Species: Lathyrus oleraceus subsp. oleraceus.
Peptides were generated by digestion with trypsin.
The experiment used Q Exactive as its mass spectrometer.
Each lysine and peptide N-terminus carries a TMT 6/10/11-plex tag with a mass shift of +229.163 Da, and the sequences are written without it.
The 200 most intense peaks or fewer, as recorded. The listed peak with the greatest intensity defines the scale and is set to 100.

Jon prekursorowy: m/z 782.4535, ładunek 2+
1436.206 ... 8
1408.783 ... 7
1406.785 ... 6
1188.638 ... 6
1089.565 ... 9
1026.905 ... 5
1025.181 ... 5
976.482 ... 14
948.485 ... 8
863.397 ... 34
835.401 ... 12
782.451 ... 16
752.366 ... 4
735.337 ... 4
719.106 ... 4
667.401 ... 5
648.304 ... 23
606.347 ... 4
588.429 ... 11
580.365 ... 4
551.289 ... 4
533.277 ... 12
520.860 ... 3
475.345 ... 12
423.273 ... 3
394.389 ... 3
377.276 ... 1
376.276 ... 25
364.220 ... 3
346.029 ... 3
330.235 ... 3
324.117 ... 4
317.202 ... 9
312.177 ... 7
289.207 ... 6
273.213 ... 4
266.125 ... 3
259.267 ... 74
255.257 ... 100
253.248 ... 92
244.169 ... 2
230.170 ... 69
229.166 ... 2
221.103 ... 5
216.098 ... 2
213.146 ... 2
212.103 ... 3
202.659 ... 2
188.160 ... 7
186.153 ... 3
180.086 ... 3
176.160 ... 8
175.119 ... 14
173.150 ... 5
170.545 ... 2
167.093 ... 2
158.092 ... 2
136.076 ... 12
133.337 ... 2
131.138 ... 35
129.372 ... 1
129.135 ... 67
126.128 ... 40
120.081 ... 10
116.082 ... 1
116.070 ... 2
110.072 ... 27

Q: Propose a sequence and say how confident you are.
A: STDDSQIIVK
ID confidence: very strong
Other candidates: none close

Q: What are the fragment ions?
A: 376.276: y(1); 475.345: y(2); 588.429: y(3); 317.202: b(1); 533.277: b(3); 648.304: b(4); 735.337: b(5); 863.397: b(6); 976.482: b(7); 1089.565: b(8); 1188.638: b(9); 289.207: a(1); 835.401: a(6); 948.485: a(7); 782.451: prec(2+); 230.170: whole tag; 126.128: tag reporter; 129.135: tag reporter; 131.138: tag reporter; 377.276: y(1) M+1

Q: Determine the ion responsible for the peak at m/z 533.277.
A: Identity of m/z 533.277: b(3) - the first 3 residues (STD), charge 1+.